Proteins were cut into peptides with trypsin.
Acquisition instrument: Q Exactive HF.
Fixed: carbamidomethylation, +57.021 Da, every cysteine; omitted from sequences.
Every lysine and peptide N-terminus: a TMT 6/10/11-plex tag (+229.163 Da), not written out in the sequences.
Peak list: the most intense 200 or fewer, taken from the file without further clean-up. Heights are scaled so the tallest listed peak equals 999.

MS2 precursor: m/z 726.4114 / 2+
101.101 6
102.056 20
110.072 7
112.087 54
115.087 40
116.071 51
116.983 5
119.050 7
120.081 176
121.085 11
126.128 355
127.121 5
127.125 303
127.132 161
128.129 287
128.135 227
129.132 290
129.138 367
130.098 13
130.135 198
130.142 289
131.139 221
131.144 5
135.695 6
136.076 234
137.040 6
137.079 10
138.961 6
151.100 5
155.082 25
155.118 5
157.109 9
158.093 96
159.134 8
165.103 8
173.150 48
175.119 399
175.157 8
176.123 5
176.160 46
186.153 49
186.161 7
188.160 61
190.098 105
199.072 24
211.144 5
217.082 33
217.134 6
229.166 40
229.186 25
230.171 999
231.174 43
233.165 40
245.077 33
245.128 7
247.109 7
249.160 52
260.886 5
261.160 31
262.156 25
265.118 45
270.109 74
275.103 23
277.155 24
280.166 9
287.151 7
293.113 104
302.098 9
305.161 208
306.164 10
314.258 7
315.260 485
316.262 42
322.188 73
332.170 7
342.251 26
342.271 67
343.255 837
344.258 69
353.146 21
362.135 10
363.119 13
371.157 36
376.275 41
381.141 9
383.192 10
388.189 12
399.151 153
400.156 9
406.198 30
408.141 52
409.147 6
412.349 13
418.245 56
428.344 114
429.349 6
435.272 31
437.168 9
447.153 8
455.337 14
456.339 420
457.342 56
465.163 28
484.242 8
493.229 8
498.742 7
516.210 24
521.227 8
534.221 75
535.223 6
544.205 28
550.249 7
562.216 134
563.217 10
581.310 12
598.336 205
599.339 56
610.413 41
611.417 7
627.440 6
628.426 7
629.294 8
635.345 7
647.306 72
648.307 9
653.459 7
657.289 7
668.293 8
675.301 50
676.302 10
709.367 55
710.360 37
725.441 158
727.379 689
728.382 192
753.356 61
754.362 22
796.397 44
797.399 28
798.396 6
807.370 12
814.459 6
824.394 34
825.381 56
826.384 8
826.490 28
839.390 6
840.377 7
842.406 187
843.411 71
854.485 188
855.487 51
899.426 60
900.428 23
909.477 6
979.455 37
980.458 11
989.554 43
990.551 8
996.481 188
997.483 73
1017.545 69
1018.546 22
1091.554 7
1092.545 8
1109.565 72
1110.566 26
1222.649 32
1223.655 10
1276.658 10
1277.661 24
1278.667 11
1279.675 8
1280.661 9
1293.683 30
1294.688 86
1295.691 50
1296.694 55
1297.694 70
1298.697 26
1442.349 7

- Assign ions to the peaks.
  imm(E) at 102.06, imm(R-NH3) at 112.09, imm(F) at 120.08, imm(F)+i at 121.09, reporter at 126.13, reporter at 127.12, reporter at 127.13, reporter at 127.13, reporter at 128.13, reporter at 128.14, reporter at 129.13, reporter at 129.14, reporter at 130.14, reporter at 130.14, reporter at 131.14, reporter at 131.14, imm(Y) at 136.08, imm(Y)+i at 137.08, int PG at 155.08, y1-H2O at 157.11, y1-NH3 at 158.09, y1 at 175.12, y1+i at 176.12, int LP at 211.14, int N(+0.98)E-CO at 217.08, tag ion at 230.17, tag ion+i at 231.17, int IF-CO at 233.17, int N(+0.98)E at 245.08, int YI-CO at 249.16, int IF at 261.16, int EY-CO at 265.12, int PGN(+0.98) at 270.11, int EY-H2O at 275.10, int YI at 277.16, int EY at 293.11, int GN(+0.98)E at 302.10, y2-NH3 at 305.16, y2-NH3+i at 306.16, a1 at 315.26, a1+i at 316.26, y2 at 322.19, b1 at 343.26, b1+i at 344.26, int LPGN(+0.98) at 383.19, int EYI-H2O at 388.19, int PGN(+0.98)E at 399.15, int PGN(+0.98)E+i at 400.16, int EYI at 406.20, int N(+0.98)EY at 408.14, int N(+0.98)EY+i at 409.15, y3-NH3 at 418.25, a2 at 428.34, a2+i at 429.35, y3 at 435.27, b2 at 456.34, b2+i at 457.34, int GN(+0.98)EY at 465.16, y8²⁺ at 498.74, int N(+0.98)EYI at 521.23, int PGN(+0.98)EY at 562.22, int PGN(+0.98)EY+i at 563.22, y4-NH3 at 581.31, y4 at 598.34, y4+i at 599.34, b4 at 610.41, b4+i at 611.42, int PGN(+0.98)EYI at 675.30, int PGN(+0.98)EYI+i at 676.30, y5-H2O at 709.37, y6-H2O at 824.39, y6-NH3 at 825.38, y6-NH3+i at 826.38, a6 at 826.49, y6 at 842.41, y6+i at 843.41, b6 at 854.49, b6+i at 855.49, y7 at 899.43, y7+i at 900.43, y8-NH3 at 979.46, y8-NH3+i at 980.46, a7 at 989.55, a7+i at 990.55, y8 at 996.48, y8+i at 997.48, b7 at 1017.55, b7+i at 1018.55, y9-H2O at 1091.55, y9-NH3 at 1092.55, y9 at 1109.57, y9+i at 1110.57

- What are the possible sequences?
  LLPGN(+0.98)EYIFR (95%)

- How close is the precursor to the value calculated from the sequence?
  From the calculated m/z, 726.4084, an error of +4.1 ppm follows.

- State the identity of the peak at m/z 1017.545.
  m/z 1017.545 = b7; the first 7 residues (LLPGNEY), charge 1+.